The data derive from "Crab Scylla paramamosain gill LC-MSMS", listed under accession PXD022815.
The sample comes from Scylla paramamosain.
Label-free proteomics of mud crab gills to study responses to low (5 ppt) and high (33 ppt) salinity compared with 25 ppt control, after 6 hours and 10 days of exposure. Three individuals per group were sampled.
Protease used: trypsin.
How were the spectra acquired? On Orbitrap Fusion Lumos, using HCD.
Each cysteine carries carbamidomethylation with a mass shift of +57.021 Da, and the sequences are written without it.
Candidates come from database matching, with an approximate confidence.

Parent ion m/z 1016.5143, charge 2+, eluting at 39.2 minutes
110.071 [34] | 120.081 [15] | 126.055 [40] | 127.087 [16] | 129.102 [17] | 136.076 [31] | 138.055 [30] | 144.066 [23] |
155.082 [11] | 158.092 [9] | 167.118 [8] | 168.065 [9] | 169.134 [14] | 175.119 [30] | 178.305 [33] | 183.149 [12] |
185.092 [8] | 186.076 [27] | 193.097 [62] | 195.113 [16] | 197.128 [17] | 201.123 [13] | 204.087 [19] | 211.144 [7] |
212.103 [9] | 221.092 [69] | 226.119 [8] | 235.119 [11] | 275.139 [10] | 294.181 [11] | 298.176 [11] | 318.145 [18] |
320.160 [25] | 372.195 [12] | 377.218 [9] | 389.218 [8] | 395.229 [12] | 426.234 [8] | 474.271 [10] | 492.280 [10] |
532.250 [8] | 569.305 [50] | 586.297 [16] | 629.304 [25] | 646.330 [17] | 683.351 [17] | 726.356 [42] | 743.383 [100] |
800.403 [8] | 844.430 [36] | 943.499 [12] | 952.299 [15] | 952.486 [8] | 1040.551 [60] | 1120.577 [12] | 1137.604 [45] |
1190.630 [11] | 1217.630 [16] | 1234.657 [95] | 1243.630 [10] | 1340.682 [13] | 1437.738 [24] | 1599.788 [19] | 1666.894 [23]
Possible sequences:
  GYVLPPPVT(O-HexNAc1Hex1)PPPNYR, probable
PTMs: O-linked sugar of composition HexNAc1Hex1 on T9 | Bonds covered: 10 of 14 | Neutral mass: 2031.014 Da
Annotated peaks:
110.071 [34] ? | 120.081 [15] ? | 126.055 [40] ? | 127.087 [16] ? | 129.102 [17] ? | 136.076 [31] immonium Y | 138.055 [30] oxonium HexNAc fragment | 144.066 [23] oxonium HexNAc fragment |
155.082 [11] ? | 158.092 [9] y1-NH3 | 167.118 [8] int PP-CO | 168.065 [9] oxonium HexNAc-2H2O | 169.134 [14] int PV-CO | 175.119 [30] y1 | 178.305 [33] ? | 183.149 [12] int LP-CO |
185.092 [8] ? | 186.076 [27] oxonium HexNAc-H2O | 193.097 [62] a2 | 195.113 [16] int PP | 197.128 [17] int PV | 201.123 [13] int VT | 204.087 [19] oxonium HexNAc | 211.144 [7] int LP |
212.103 [9] int PN | 221.092 [69] b2 | 226.119 [8] ? | 235.119 [11] ? | 275.139 [10] ? | 294.181 [11] int PPV | 298.176 [11] int PVT | 318.145 [18] ? |
320.160 [25] b3 | 372.195 [12] ? | 377.218 [9] ? | 389.218 [8] ? | 395.229 [12] int PPVT | 426.234 [8] ? | 474.271 [10] ? | 492.280 [10] int PPPVT |
532.250 [8] y4-NH3 | 569.305 [50] y10++ | 586.297 [16] ? | 629.304 [25] y5-NH3 | 646.330 [17] y5 | 683.351 [17] ? | 726.356 [42] y6-NH3 | 743.383 [100] y6 |
800.403 [8] ? | 844.430 [36] y7 | 943.499 [12] y8 | 952.299 [15] ? | 952.486 [8] ? | 1040.551 [60] y9 | 1120.577 [12] y10-NH3 | 1137.604 [45] y10 |
1190.630 [11] ? | 1217.630 [16] y11-NH3 | 1234.657 [95] y11 | 1243.630 [10] ? | 1340.682 [13] ? | 1437.738 [24] ? | 1599.788 [19] ? | 1666.894 [23] Y0